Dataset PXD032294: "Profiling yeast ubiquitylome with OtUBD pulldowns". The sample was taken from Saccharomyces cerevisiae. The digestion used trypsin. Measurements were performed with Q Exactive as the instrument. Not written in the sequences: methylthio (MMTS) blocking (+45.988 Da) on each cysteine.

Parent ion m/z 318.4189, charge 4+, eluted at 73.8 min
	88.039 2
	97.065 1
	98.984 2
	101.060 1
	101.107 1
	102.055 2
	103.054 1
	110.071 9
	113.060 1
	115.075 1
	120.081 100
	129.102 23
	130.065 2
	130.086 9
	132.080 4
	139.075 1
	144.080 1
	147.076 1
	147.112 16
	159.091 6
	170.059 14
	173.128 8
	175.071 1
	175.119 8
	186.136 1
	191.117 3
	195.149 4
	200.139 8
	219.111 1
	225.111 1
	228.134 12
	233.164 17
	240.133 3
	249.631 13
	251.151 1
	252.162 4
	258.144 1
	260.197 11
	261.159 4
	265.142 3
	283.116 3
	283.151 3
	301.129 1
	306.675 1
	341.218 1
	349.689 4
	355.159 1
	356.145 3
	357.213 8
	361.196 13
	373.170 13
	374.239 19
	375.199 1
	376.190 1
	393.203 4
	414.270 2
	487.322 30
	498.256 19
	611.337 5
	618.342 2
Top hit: KEDLSSIHWR
How sure: high, 99%
Calculated mass: 1269.6466 Da | Error: -0.1 ppm | Backbone bonds with an ion: 8 of 9 | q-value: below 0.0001 | Source protein: Oxysterol-binding protein homolog 4 (KES1, P35844) | Protein positions: 411-420 | Species: Saccharomyces cerevisiae | Precursor neutral mass: 1269.646 Da
Marked peaks:
175.119	y1
361.196	y2
498.256	y3
249.631	y3^2+
611.337	y4
349.689	y5^2+
393.203	y6^2+
258.144	b2
373.170	b3
240.133	b2-18
355.159	b3-18
356.145	b3-17
101.107	a1
88.039	Imm-D
102.055	Imm-E
110.071	Imm-H
159.091	Imm-W